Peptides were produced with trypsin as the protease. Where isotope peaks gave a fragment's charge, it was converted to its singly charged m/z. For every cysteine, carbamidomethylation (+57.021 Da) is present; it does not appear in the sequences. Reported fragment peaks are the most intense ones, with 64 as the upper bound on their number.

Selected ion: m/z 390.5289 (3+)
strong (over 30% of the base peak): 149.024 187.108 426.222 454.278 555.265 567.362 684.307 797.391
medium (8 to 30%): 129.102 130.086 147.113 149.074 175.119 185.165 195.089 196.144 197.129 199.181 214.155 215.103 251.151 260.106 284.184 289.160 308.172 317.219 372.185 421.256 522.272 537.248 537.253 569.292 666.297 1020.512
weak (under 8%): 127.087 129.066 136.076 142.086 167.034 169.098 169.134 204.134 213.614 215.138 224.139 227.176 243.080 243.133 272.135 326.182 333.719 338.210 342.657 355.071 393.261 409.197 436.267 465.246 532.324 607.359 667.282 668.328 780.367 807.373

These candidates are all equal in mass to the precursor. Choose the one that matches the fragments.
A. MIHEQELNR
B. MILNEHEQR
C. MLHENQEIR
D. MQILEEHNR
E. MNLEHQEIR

Answer D: MQILEEHNR. Count of matched b and y ions: 2 for A, 1 for B, 1 for C, 9 for D and 1 for E.

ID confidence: 0.99
Fragment matches:
- y(1), 175.119
- y(3)++, 213.614
- b(2)-NH3, 243.080
- b(2), 260.106
- y(2)-NH3, 272.135
- y(2), 289.160
- y(5)++, 342.657
- y(3)-NH3, 409.197
- y(3), 426.222
- y(4)-H2O, 537.253
- y(4), 555.265
- y(5)-H2O, 666.297
- y(5)-NH3, 667.282
- y(5), 684.307
- y(6)-NH3, 780.367
- y(6), 797.391